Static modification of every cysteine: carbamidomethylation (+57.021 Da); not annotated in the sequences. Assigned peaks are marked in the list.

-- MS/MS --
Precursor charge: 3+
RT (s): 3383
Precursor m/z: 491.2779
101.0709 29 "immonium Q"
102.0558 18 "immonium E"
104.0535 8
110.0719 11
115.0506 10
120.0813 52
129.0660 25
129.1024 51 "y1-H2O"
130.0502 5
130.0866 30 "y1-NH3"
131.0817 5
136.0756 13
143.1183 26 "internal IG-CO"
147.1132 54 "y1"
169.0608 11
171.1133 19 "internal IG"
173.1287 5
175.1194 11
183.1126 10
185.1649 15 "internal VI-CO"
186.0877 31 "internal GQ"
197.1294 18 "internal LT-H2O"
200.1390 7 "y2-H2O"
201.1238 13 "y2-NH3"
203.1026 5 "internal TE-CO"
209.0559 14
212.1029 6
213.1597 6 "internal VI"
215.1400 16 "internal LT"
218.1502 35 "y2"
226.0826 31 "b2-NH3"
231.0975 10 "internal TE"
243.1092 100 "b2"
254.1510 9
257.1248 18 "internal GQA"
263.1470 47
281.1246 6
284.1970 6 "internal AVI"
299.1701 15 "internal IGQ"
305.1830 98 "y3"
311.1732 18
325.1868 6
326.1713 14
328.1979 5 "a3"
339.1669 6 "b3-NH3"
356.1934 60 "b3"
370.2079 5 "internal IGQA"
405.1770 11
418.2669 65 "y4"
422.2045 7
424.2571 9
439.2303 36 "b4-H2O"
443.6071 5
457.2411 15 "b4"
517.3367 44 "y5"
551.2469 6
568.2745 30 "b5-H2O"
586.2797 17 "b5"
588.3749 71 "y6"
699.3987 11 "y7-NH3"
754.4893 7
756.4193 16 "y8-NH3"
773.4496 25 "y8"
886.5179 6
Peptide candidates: {"NQLTEIGQAVISAK": "99%"}
Mods: none; Chemical formula: C63H110N18O22; Share of listed intensity explained: 76%; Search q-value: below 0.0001; From protein: TIGR00255 family protein (HMPREF9195_01108, A0AA87TF29); Location: 261-274; Stretches of unproven order: N1-Q2, G7-Q8

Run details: Sample conditions: material: cell pellet. Protease used: trypsin. Mass spectrometer used: Q Exactive.